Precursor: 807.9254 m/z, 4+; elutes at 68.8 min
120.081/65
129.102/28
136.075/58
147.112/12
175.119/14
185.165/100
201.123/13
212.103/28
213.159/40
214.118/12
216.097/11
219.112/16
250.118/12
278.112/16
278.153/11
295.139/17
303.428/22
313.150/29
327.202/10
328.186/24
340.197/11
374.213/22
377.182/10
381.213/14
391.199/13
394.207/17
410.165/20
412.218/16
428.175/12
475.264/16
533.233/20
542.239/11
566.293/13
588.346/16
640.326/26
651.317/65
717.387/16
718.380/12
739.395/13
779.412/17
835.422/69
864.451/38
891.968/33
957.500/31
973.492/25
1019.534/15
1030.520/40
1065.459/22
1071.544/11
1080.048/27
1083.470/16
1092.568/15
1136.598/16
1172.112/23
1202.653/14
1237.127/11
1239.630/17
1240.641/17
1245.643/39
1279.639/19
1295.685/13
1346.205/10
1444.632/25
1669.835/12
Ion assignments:
- 147.11: y1
- 278.15: y2
- 651.32: y5
- 779.41: y6
- 1279.64: y10
- 718.38: y11++
- 1669.84: y13
- 835.42: y13++
- 891.97: y14++
- 973.49: y15++
- 1030.52: y16++
- 1080.05: y17++
- 1136.60: y18++
- 1172.11: y19++
- 1245.64: y20++
- 213.16: b2
- 328.19: b3
- 640.33: b6
- 739.40: b7
- 957.50: b9
- 129.10: y1-H2O
- 1071.54: y17-NH3++
- 1237.13: y20-NH3++
- 185.17: a2
- 201.12: int(TV)
- 212.10: int(PN)
- 214.12: int(VN)
- 216.10: int(NT)
- 219.11: int(FA)
- 250.12: int(NY-CO)
- 278.11: int(NY)
- 295.14: int(PNT-H2O)
- 313.15: int(PNT)
- 327.20: int(LVN)
- 377.18: int(VNY)
- 391.20: int(NYI)
- 412.22: int(PNTV)
- 428.18: int(DPNT)
- 120.08: imm F
- 136.08: imm Y
Best hit: VLDPNTVFALVNYISFK(fo)GKWEKPFEMK [60%]; or VLDPNTVFALVNYIS(fo)FKGKWEKPFEMK [25%]
Source protein: Alpha-1-antiproteinase (SERPINA1, P34955)
Organism: Bos taurus

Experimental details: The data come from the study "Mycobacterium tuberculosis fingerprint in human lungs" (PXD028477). The study covers Homo sapiens and Mycobacterium tuberculosis H37Rv. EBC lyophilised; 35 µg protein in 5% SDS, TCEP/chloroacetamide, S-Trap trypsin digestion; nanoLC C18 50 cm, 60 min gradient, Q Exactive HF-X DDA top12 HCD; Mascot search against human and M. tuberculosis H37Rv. Recorded for this sample: material: exhaled breath condensate; extract: total protein, trypsin digest. Cleavage enzyme: trypsin. Source instrument: Q Exactive HF-X.